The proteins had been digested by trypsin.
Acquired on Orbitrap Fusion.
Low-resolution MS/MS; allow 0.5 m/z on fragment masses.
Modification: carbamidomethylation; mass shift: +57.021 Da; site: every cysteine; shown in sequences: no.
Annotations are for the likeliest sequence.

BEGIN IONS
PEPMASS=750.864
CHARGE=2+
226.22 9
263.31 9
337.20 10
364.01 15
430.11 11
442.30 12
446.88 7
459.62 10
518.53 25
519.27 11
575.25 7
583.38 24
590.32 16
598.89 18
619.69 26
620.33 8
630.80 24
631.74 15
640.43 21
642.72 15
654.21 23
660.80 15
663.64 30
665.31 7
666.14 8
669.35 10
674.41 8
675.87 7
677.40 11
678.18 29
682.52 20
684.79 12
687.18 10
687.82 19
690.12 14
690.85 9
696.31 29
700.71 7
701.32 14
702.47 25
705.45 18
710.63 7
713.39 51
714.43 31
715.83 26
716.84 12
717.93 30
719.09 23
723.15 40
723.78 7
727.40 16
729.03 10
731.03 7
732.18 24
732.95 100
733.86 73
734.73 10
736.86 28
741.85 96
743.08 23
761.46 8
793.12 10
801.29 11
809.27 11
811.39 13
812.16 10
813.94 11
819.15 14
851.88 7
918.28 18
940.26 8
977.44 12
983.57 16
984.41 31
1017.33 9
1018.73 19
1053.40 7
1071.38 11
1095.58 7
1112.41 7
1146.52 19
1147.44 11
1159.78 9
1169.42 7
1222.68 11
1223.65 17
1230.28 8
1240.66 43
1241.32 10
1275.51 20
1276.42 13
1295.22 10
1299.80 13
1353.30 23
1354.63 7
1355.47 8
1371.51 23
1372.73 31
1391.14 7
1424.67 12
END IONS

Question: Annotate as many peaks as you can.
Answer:
  741.85 precursor-H2O²⁺
  1240.66 b12
  1372.73 y13
  518.53 y5
  583.38 b5
  1275.51 y12
  682.52 b6
  1146.52 y11
  1223.65 b12-NH3
  983.57 b9
  811.39 b7
  1276.42 y12 13C
  1147.44 y11 13C
  1222.68 b12-H2O
  337.20 b3-H2O
  687.18 y13²⁺
  226.22 b2
  665.31 b6-NH3

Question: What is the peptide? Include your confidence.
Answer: KPEEVVEGDAGENK
How sure: 99%

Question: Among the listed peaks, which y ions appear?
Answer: y5, y11, y12 and y13.

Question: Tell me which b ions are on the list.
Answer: b2, b5, b6, b7, b9 and b12.

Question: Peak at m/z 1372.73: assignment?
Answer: Identity of m/z 1372.73: y13 - the last 13 residues (PEEVVEGDAGENK), charge 1+.